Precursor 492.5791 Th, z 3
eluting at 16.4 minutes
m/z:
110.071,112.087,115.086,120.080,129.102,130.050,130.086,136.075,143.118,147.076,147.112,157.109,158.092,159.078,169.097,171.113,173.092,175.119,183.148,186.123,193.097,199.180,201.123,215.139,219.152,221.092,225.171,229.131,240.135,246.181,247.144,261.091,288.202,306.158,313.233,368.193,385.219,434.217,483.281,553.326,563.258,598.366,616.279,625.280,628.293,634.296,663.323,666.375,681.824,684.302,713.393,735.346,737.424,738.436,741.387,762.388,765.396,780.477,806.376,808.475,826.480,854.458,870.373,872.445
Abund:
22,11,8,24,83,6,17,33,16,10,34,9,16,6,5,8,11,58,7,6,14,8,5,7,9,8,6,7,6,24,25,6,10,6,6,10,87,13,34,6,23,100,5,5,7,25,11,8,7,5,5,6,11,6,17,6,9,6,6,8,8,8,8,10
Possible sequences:
* LLRENDTAEQMR (very strong, 99%)
Modifications: none
Chemical formula: C59H102N20O22S
Precursor error: -2.9 ppm
Share of listed intensity explained: 21%
Bond coverage: 8 of 11
Marked peaks: y1 = 175.12; y2 = 306.16; y3 = 434.22; y4 = 563.26; y5 = 634.30; y6 = 735.35; y10++ = 625.28; y11++ = 681.82; b6 = 741.39; y1-H2O = 157.11; y1-NH3 = 158.09; y5-H2O = 616.28; a2 = 199.18; a6 = 713.39; Imm-R-NH3 = 112.09

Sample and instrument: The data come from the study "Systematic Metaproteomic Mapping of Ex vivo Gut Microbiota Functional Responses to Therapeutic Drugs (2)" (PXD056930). Conditions of this sample: organism: human gut metagenome; material: feces (ex vivo cultured gut microbiota). Peptides were produced with trypsin as the protease. The fragmentation method was HCD, and the measurements were made on Orbitrap Exploris 480.